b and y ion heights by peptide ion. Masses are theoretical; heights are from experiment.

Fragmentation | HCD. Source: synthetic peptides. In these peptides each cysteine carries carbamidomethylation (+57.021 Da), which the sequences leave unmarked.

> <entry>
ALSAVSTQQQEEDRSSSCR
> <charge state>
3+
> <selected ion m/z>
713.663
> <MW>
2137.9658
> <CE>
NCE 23
mass	Int.	annotation
185.13	150	b2
272.16	70	b3
343.20	90	b4
442.27	100	b5
498.71	10	y8^2+
529.30	20	b6
563.23	20	y9^2+
627.26	30	y10^2+
691.29	80	y11^2+
755.32	110	y12^2+
805.84	200	y13^2+
849.36	999	y14^2+
898.90	370	y15^2+
934.41	170	y16^2+
977.93	659	y17^2+

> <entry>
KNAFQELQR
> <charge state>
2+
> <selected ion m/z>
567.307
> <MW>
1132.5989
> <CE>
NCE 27
mass	Int.	annotation
175.12	160	y1
243.15	140	b2
303.18	80	y2
314.18	90	b3
410.72	20	y6^2+
416.26	140	y3
461.25	70	b4
503.26	40	y8^2+
545.30	210	y4
589.31	40	b5
673.36	340	y5
718.35	50	b6
820.43	360	y6
831.44	40	b7
891.47	569	y7
959.49	40	b8
1005.51	999	y8

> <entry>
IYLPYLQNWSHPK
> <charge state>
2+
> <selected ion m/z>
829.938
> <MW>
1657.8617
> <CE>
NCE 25
mass	Int.	annotation
244.17	110	y2
277.15	490	b2
381.22	20	y3
390.24	110	b3
468.26	20	y4
487.29	20	b4
586.80	10	y9^2+
635.32	999	y10^2+
650.35	20	b5
654.34	20	y5
691.86	430	y11^2+
763.44	30	b6
768.38	50	y6
773.40	50	y12^2+
896.44	90	y7
1009.52	60	y8
1172.58	50	y9
1269.64	559	y10
1382.72	40	y11
1415.71	30	b11

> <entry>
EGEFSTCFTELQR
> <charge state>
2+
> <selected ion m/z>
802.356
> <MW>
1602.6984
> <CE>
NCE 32
mass	Int.	annotation
175.12	260	y1
187.07	250	b2
303.18	230	y2
316.11	480	b3
416.26	310	y3
463.18	30	b4
477.23	40	y7^2+
527.75	30	y8^2+
545.30	270	y4
550.21	20	b5
644.80	20	y10^2+
646.35	519	y5
651.26	10	b6
793.42	569	y6
953.45	769	y7
1054.50	779	y8
1141.53	999	y9
1288.60	340	y10
1417.64	20	y11

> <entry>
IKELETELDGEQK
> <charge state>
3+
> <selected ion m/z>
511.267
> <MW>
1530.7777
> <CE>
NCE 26
mass	Int.	annotation
147.11	50	y1
242.19	50	b2
275.17	80	y2
288.63	40	y5^2+
307.18	30	b5^2+
345.18	180	y6^2+
357.71	50	b6^2+
371.23	40	b3
404.21	40	y3
422.23	110	b7^2+
460.22	60	y8^2+
461.24	400	y4
478.77	30	b8^2+
484.31	50	b4
536.28	30	b9^2+
576.26	999	y5
613.36	150	b5
629.31	30	b11^2+
689.35	709	y6
709.85	120	y12^2+
714.40	140	b6
818.39	140	y7
843.45	430	b7
919.44	70	y8
956.53	20	b8

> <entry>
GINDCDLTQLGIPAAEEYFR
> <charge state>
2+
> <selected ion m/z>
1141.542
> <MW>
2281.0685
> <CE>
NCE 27
mass	Int.	annotation
175.12	30	y1
285.16	10	b3
322.19	20	y2
400.18	20	b4
485.25	40	y3
614.29	50	y4
675.24	50	b6
743.34	50	y5
788.32	50	b7
814.37	50	y6
885.41	20	y7
889.37	40	b8
982.46	999	y8
1017.43	60	b9
1095.55	70	y9
1130.51	80	b10
1152.57	400	y10
1187.54	60	b11
1265.65	170	y11
1300.62	80	b12
1393.71	90	y12
1494.76	120	y13
1607.84	20	y14
1722.87	10	y15

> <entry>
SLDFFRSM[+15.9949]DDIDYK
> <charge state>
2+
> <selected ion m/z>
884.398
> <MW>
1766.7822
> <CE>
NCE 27
mass	Int.	annotation
147.11	180	y1
201.12	40	b2
310.18	999	y2
316.15	50	b3
425.20	140	y3
463.22	10	b4
538.29	200	y4
615.76	20	b10^2+
653.31	150	y5
726.83	210	y11^2+
729.81	80	b12^2+
766.39	50	b6
784.34	50	y12^2+
811.35	10	b13^2+
853.42	50	b7
1000.46	20	b8
1002.41	40	y8
1115.48	140	b9
1230.51	230	b10
1343.59	80	b11
1458.62	450	b12
1621.68	40	b13

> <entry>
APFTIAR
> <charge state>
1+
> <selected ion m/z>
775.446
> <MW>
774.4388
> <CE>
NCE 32
mass	Int.	annotation
169.10	130	b2
175.12	999	y1
246.16	220	y2
316.17	230	b3
417.21	819	b4
530.30	450	b5

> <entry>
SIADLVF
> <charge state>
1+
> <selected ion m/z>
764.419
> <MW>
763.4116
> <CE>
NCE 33
mass	Int.	annotation
201.12	679	b2
265.15	160	y2
272.16	250	b3
387.19	999	b4
500.27	430	b5
599.34	80	b6

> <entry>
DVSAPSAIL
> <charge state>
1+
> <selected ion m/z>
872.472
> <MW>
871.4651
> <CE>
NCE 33
mass	Int.	annotation
215.10	320	b2
245.19	80	y2
302.13	170	b3
316.22	40	y3
373.17	130	b4
403.26	40	y4
470.22	90	b5
500.31	999	y5
557.26	40	b6
571.34	90	y6
628.29	170	b7
741.38	40	b8

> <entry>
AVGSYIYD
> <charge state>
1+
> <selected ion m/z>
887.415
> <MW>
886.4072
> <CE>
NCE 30
mass	Int.	annotation
171.11	350	b2
228.13	300	b3
297.11	833	y2
315.17	666	b4
478.23	999	b5
591.31	466	b6